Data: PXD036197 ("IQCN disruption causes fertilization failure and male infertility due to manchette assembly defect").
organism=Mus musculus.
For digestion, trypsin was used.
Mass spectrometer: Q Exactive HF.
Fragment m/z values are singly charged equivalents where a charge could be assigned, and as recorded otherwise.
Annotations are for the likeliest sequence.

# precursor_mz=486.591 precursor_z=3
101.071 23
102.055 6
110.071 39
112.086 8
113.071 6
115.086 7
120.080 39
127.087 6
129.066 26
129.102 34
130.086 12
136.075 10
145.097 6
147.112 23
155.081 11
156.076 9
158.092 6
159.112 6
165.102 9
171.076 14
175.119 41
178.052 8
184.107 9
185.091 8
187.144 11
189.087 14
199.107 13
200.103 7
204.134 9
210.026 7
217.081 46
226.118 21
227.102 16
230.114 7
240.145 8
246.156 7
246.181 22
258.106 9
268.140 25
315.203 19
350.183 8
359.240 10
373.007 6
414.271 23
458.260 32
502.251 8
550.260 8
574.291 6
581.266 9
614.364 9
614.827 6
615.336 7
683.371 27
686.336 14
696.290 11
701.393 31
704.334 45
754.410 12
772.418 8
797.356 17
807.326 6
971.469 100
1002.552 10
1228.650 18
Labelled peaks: y1 (147.112); y3 (315.203); y6 (614.364); y7 (701.393); y9 2+ (458.260); y10 (1002.552); y12 (1228.650); y12 2+ (614.827); b2 (129.066); b3 (230.114); y1-H2O (129.102); y1-NH3 (130.086); y7-H2O (683.371); a2 (101.071); E immonium (102.055)
Proposed sequence: AGTPESTLSGNKPAK
P(correct): 99%
Other possibilities: none
Molecular formula: C61H104N18O23
Calculated mass: 1456.7522 Da
Share of listed intensity explained: 27%
Backbone bonds with an ion: 8 of 14
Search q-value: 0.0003
From protein: SH3 domain-containing protein 21 (Sh3d21, Q7TSG5)
Location: 289-303
Precursor neutral mass: 1456.751 Da